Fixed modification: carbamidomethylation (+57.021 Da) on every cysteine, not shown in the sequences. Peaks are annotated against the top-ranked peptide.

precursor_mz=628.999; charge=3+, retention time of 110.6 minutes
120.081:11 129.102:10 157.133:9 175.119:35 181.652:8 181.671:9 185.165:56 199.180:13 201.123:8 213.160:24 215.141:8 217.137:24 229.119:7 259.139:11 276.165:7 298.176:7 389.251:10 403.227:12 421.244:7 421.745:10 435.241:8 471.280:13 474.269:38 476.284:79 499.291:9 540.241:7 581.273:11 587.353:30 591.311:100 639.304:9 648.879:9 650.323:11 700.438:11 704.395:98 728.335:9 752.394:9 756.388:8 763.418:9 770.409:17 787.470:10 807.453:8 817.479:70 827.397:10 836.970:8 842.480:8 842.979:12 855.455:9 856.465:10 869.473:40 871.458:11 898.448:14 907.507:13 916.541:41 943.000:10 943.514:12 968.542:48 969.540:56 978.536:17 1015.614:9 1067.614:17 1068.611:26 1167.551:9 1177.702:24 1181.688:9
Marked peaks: y1 (175.119) | y3 (403.227) | y4 (474.269) | y5 (587.353) | y6 (700.438) | y7 (787.470) | b5 (581.273) | b6 (728.335) | b7 (827.397) | b8 (898.448) | y9-H2O (969.540) | b11-H2O (1167.551) | parent 2+ (943.000) | imm(F) (120.081)
Peptide candidates:
1) NSEHLFVAAESLIAIDR [almost certain]
Modifications: none
Matched intensity: 21%
Bonds covered: 10 of 16
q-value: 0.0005
From protein: Chorismate pyruvate-lyase (Rv2949c, P9WIC5)
Position in protein: 81-97
Organism: Mycobacterium tuberculosis
Order not fixed by the main ion series: N1-L5, A9-E10, I15-D16
Likely also present: LVEQGKDVVVLLDSITR, charge 3, m/z 628.70; its peaks: b2 (213.160) | y2 (276.165) | y3 (389.251) | y4 (476.284) | y5 (591.311) | y6 (704.395) | b7 (770.409) | y7 (817.479) | b8 (869.473) | b9 (968.542) | y9 (1015.614) | b10 (1067.614)

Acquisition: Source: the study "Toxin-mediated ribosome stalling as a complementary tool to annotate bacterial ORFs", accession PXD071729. The sample analysed here came from Mycobacterium tuberculosis H37Rv. The sample was digested using trypsin. MS used: Orbitrap Eclipse.